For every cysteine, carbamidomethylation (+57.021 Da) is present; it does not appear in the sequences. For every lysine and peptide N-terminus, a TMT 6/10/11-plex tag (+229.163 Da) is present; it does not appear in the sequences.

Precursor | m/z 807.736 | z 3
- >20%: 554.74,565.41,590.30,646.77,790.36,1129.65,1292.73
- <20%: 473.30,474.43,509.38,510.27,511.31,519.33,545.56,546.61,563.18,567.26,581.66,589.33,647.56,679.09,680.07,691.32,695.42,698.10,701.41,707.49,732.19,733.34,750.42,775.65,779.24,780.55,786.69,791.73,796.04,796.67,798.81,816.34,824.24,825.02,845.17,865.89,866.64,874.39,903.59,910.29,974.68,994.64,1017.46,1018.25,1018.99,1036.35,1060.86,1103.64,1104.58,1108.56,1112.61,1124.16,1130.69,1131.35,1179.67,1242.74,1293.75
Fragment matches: 563.18 = y4; 691.32 = y5 +Q; 790.36 = y6 +V; 903.59 = y7 +I; 1129.65 = y9 +PE; 565.41 = y9^2; 1242.74 = y10 +L; 874.39 = b6; 519.33 = b7^2 +Y; 1108.56 = b8 +A; 554.74 = b8^2; 1179.67 = b9 +A; 590.30 = b9^2; 1292.73 = b10 +L; 646.77 = b10^2; 695.42 = b11^2 +P; 994.64 = b16^2; 1124.16 = b18^2 +QM; 1130.69 = y9 isotope; 1293.75 = b10 isotope
Sequences that fit:
1. EASNNEYAALPEIVQEQMR (prob. 90%)
PTMs: only the fixed ones; Calculated monoisotopic mass: 2420.1845 Da; Bonds covered: 12 of 18; Cleavage: one end was not made by the enzyme

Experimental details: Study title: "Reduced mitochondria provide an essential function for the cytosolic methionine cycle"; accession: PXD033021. The sample comes from Paratrimastix pyriformis. For digestion, trypsin was used. Instrument: Orbitrap Fusion, CID. Fragment tolerance: 0.5 m/z.